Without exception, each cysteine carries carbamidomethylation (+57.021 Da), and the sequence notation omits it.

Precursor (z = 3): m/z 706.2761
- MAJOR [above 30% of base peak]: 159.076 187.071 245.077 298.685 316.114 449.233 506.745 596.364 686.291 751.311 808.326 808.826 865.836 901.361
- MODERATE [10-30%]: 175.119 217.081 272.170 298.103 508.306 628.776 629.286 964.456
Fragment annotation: {"y_1 +R": 175.119, "y_2 +P": 272.170, "y_5 +APR": 596.364, "y_5²⁺": 298.685, "y_8²⁺ +GED": 449.233, "y_9²⁺ +D": 506.745, "y_11²⁺ +ED": 628.776, "y_12²⁺ +D": 686.291, "y_14²⁺ +DE": 808.326, "y_15²⁺ +D": 865.836, "y_16²⁺ +A": 901.361, "b_2 +AD": 187.071, "b_3 +E": 316.114, "y_4-NH3": 508.306, "b_3-H2O": 298.103, "a_2": 159.076, "internal DE-CO": 217.081, "internal DE": 245.077, "y_14²⁺ iso1": 808.826}
Putative peptide: ADEADDEDEDDGEDAPRPR (prob. 99%)
Calculated monoisotopic mass: 2115.8101 Da
Matched intensity: 92%
Cleavages seen: 11 of 18
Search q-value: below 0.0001
Taxon: Ruegeria pomeroyi

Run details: The study covers Alteromonas macleodii and Ruegeria pomeroyi DSS-3. Conditions of this sample: strain: DSS-3; material: cells; medium: acetate. The protein sample was treated with trypsin for digestion. Source instrument: Orbitrap Fusion.